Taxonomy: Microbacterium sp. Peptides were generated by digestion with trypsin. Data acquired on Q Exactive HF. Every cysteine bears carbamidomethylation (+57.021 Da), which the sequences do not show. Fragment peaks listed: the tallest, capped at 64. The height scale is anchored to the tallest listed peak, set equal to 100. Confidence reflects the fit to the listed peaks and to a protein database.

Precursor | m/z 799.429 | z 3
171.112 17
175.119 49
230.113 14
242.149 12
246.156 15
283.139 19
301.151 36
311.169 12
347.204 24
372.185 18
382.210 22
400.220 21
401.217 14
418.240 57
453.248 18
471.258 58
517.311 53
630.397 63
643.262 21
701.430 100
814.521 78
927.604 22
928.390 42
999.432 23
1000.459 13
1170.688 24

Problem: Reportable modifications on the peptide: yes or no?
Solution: No, nothing to report.

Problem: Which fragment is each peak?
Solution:
701.430  y7
814.521  y8
630.397  y6
471.258  b6
418.240  y4
517.311  y5
175.119  y1
301.151  ASAA internal
347.204  y3
1170.688  y12
927.604  y9
382.210  b5-H2O
400.220  b5
643.262  PASEEE internal
453.248  b6-H2O
171.112  b2
246.156  y2
401.217  y4-NH3
230.113  ASA internal
311.169  b4-H2O

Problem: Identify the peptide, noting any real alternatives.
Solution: {"VASAAAPASEEELGDALLALVATAR": "98%"}

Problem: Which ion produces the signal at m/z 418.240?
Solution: What appears at m/z 418.240 is y4, namely the last 4 residues (ATAR), charge 1+.

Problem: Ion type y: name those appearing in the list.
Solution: y1, y2, y3, y4, y5, y6, y7, y8, y9 and y12.

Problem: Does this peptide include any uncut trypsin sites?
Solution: Zero missed sites.